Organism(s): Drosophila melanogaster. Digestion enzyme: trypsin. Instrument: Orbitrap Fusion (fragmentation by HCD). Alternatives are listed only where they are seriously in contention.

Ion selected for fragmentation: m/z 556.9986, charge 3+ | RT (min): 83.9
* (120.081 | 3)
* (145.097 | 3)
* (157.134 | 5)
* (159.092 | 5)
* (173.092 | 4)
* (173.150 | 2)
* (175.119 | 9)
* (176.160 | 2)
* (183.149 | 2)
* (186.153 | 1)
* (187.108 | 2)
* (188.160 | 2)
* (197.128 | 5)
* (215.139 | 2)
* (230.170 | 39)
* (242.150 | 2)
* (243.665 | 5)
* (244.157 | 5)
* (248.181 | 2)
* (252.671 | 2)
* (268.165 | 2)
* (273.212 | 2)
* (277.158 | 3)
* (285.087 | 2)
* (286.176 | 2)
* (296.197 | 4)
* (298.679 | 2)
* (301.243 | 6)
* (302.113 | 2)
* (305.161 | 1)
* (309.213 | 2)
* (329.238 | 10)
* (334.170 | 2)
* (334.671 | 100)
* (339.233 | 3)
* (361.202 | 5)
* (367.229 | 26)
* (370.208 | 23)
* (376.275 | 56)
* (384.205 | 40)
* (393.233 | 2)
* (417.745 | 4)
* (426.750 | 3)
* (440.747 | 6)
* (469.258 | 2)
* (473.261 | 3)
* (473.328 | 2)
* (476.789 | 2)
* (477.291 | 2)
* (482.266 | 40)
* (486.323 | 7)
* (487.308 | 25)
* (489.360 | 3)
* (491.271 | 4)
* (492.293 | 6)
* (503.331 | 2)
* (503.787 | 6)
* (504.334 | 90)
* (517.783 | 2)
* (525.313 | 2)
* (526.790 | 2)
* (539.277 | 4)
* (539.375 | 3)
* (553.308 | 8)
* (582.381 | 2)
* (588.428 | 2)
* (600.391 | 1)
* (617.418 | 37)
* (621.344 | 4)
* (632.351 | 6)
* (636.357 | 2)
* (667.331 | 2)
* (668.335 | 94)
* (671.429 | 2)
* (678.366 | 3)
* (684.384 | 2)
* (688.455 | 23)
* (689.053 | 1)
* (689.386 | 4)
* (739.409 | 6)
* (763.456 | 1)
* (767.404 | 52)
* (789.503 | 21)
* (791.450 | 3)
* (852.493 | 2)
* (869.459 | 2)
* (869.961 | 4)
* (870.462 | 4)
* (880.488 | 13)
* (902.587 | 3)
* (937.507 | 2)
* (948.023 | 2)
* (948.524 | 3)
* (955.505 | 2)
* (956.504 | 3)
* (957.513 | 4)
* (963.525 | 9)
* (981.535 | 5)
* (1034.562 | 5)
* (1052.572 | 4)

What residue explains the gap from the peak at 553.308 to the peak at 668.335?
Gap 115.027: aspartate (D), residue mass 115.027.

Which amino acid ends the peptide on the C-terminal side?
That is lysine (K).

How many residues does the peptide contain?
10 amino acid residues.

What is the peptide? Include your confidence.
* (+229.16)-HWDVLTAIQK(+229.16) | 0.99

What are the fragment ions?
376.275 y1, 504.334 y2, 252.671 y2 2+, 617.418 y3, 309.213 y3 2+, 688.455 y4, 789.503 y5, 902.587 y6, 367.229 b1, 553.308 b2, 277.158 b2 2+, 668.335 b3, 334.671 b3 2+, 767.404 b4, 384.205 b4 2+, 880.488 b5, 440.747 b5 2+, 981.535 b6, 491.271 b6 2+, 1052.572 b7, 526.790 b7 2+, 486.323 y2-H2O, 487.308 y2-NH3, 244.157 y2-NH3 2+, 600.391 y3-NH3, 671.429 y4-NH3, 963.525 b6-H2O, 482.266 b6-H2O 2+, 1034.562 b7-H2O, 517.783 b7-H2O 2+, 339.233 a1, 525.313 a2, 739.409 a4, 852.493 a5, 145.097 internal-TA-CO, 173.092 internal-TA, 197.128 internal-LT-H2O, 215.139 internal-LT, 242.150 internal-IQ, 268.165 internal-LTA-H2O, 286.176 internal-LTA, 302.113 internal-WD, 159.092 immonium W, 230.170 tag ion